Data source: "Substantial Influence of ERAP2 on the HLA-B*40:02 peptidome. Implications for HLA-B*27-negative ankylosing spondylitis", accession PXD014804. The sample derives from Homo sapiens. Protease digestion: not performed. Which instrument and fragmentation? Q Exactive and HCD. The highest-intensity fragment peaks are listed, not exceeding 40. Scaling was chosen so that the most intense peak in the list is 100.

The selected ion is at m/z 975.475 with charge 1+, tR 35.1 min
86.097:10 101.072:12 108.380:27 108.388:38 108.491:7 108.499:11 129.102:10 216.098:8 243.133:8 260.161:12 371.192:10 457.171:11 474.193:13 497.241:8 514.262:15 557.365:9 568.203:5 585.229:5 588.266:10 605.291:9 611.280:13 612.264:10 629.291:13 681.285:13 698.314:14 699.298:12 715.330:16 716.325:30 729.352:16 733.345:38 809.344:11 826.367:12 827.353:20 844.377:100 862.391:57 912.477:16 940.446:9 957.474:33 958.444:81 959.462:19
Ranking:
#1 IEDRDSQL (prob. 0.55)
#2 LEQGSNSQL (prob. 0.35)
Measured neutral mass: 974.468 Da
Annotation, assuming the first:
86.097: immonium L/I
101.072: immonium Q
216.098: internal SQ
243.133: b2
260.161: y2
474.193: internal DRDS
497.241: b4-NH3
514.262: b4
611.280: b5-H2O
612.264: b5-NH3
629.291: b5
698.314: b6-H2O
699.298: b6-NH3
715.330: y6-H2O
716.325: b6
733.345: y6
826.367: b7-H2O
827.353: b7-NH3
844.377: b7
862.391: y7
957.474: parent-H2O
958.444: parent-NH3